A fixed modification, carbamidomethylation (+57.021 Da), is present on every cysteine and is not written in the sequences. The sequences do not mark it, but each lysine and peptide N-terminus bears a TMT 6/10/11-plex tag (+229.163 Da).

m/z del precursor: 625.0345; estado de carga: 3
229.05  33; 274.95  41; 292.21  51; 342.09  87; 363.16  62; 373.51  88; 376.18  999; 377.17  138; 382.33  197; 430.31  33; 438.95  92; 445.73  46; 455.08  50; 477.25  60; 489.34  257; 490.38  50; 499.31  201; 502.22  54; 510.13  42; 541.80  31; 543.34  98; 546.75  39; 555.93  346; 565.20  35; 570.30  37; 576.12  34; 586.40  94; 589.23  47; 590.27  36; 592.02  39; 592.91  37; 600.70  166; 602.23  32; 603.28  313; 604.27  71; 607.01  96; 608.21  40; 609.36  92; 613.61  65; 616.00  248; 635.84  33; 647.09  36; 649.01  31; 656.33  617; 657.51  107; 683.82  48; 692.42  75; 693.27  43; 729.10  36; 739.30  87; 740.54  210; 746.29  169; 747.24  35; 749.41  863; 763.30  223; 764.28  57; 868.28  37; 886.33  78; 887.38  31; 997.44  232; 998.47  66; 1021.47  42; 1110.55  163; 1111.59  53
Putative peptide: LTVLPDEICNLK, 99%
Mods: only the fixed ones
Chemical formula: C78[13C]8H147N17[15N]2O24S
Bonds covered: 7 of 11
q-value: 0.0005
Species: Homo sapiens
Measured neutral mass: 1872.082 Da
Explained peaks: 376.18 y1, 377.17 y1 13C, 382.33 y4 2+, 438.95 y5 2+, 489.34 y2, 490.38 y2 13C, 499.31 b7 2+, 543.34 b3, 546.75 b8-H2O 2+, 555.93 b8 2+, 600.70 y8-NH3 2+ or y8-H2O 2+, 603.28 y3, 604.27 y3 13C, 609.36 y8 2+, 635.84 b9 2+, 656.33 b4, 657.51 b4 13C, 740.54 b11-H2O 2+, 746.29 y4-NH3, 747.24 y4-NH3 13C, 749.41 b11 2+, 763.30 y4, 764.28 y4 13C, 997.44 b7, 998.47 b7 13C, 1110.55 b8, 1111.59 b8 13C

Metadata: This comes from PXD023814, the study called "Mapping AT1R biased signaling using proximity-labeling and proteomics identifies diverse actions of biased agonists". Taxon: Homo sapiens. Experimental condition: material: cells (streptavidin-enriched proximity-labeled proteins); genotype: doxycycline-inducible AT1R-APEX overexpression; extract: biotin-streptavidin enrichment; method: TMT multiplexed labeling, Orbitrap. Protein cleavage by trypsin. Fragmentation by CID. The fragment scans are low resolution (about ±0.5 m/z).